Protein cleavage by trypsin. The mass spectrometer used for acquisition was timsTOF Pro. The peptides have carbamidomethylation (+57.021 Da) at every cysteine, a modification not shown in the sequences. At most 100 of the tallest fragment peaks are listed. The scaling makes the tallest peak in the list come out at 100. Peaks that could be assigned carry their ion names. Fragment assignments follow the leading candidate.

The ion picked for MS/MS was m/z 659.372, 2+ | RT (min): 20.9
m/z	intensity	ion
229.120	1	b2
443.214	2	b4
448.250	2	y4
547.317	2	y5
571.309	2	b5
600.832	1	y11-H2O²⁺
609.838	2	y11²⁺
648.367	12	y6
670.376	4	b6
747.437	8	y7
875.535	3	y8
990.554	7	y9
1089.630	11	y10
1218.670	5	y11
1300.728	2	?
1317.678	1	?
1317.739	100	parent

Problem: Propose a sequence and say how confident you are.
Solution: VEVDKVTVTATR
Confidence: 0.99

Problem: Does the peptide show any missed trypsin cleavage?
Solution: It contains 1, located after K5.